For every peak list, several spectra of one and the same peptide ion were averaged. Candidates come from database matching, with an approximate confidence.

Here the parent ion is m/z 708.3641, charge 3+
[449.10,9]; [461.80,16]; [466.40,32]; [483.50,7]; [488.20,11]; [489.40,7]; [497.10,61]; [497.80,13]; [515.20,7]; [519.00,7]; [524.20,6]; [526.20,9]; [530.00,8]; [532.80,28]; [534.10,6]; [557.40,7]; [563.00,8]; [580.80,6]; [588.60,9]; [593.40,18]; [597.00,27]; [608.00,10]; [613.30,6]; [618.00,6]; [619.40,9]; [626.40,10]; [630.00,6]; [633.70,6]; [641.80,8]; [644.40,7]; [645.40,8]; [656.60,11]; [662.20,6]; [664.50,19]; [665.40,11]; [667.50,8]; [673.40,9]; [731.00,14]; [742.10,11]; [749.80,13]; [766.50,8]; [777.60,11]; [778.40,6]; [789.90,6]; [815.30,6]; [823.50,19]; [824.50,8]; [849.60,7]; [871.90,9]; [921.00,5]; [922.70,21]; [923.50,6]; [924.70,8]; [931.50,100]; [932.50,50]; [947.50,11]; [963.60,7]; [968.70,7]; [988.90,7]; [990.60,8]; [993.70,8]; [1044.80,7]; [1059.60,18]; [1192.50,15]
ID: M[Oxidation]SQHLPLVAAQPGIWMAEK (very high, 99%)
PTMs: oxidation on M1; Calculated mass: 2122.0704 Da; Share of listed intensity explained: 55%; Backbone bonds with an ion: 9 of 18; Taxon: Escherichia coli; Order taken from the database: M1-L5, P6-V8, W15-A17, E18-K19
Peak labels: 461.80 is b8^2 | 466.40 is y8^2 | 497.10 is b9^2 | 532.80 is b10^2 | 597.00 is b11^2 | 613.30 is b5 | 645.40 is b12^2 | 664.50 is y5 | 665.40 is y5 isotope | 777.60 is y6 | 778.40 is y6 isotope | 823.50 is b7 or b15^2 | 922.70 is b8 | 924.70 is b17^2 | 931.50 is y8 | 932.50 is y8 isotope | 993.70 is b9 | 1059.60 is y9 | 1192.50 is b11

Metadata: Material from Escherichia coli was analysed. Ions fragmented via CID. Fragment m/z values are accurate only to about 0.5.